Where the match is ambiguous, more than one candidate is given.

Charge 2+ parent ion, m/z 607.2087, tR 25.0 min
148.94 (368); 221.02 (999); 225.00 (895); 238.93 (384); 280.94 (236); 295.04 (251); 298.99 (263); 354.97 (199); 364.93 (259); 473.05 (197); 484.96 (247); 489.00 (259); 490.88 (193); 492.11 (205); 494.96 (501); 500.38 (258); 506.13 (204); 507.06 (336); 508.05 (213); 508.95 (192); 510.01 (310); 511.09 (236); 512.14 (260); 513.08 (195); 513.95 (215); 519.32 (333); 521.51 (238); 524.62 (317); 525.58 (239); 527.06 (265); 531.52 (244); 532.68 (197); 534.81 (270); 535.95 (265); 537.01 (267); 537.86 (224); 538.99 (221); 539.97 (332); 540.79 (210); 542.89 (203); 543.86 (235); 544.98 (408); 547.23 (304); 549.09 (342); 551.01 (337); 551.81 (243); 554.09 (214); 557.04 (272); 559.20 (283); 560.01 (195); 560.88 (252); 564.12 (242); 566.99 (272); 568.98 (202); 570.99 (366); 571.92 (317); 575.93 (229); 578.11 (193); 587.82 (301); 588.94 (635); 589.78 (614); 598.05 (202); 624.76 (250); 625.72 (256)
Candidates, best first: none found

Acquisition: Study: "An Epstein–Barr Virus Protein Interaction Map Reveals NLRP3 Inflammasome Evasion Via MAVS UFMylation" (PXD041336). Organism of origin: Homo sapiens. The sample: strain: P3HR-1 ZHT/RHT (Burkitt lymphoma B cell line, type II EBV); material: cells; genotype: doxycycline-inducible HA-tagged EBV ORF; treatment: lytic induction (4-hydroxytamoxifen 400 nM and sodium butyrate 500 µM) plus doxycycline 5 µg/ml bait induction; time: 24 h lytic induction, 15 h doxycycline; medium: RPMI-1640 with 10% FBS; extract: anti-HA affinity purification, HA peptide elution. Cleavage enzyme: trypsin. Recorded with HCD fragmentation (instrument: Orbitrap Fusion Lumos). Fragment masses are of low resolution, good to about 0.5 m/z.